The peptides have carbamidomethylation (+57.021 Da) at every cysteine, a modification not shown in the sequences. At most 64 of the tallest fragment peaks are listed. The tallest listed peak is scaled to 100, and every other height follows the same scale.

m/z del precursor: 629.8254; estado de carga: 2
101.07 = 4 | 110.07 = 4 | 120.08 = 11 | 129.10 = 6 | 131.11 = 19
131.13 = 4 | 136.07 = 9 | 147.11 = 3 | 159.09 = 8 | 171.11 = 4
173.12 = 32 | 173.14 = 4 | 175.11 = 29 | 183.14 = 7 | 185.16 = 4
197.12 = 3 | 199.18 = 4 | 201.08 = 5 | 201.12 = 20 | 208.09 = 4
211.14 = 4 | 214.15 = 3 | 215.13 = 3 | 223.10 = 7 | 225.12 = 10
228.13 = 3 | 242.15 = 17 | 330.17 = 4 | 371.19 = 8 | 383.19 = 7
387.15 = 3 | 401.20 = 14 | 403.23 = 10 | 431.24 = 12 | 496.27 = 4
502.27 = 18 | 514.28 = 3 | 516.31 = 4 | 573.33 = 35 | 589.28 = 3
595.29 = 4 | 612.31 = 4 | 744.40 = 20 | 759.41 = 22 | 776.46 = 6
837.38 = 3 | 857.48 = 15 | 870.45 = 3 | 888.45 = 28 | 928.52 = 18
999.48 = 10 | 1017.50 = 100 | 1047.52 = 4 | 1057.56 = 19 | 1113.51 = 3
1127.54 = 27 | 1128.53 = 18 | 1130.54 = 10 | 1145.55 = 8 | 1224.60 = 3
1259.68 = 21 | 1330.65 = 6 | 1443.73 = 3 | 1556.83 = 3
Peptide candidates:
1. IQEEWGLLDR (high, 99%)
Precursor error: +0.7 ppm; Explained intensity: 41%; Bonds covered: 7 of 9; Protein match: Zinc finger protein 446 (ZNF446, Q9NWS9); Protein positions: 208-217; Taxon: Homo sapiens; Precursor neutral mass: 1257.636 Da; Residues the ladder does not order: L8-R10
Peak annotations: 214.15: a2; 242.15: b2; 371.19: b3; 387.15: QEE internal; 403.23: y3; 516.31: y4; 573.33: y5; 759.41: y6; 870.45: y7-H2O; 888.45: y7; 999.48: y8-H2O; 1017.50: y8; 1127.54: y9-H2O; 1128.53: y9-NH3; 1145.55: y9

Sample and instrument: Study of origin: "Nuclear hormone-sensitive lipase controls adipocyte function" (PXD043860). organism=Homo sapiens. Proteolysis was carried out with trypsin. The mass spectrometer was Q Exactive. These are deconvoluted peaks, so an ion of higher charge, the precursor included, can appear at its 1+ m/z.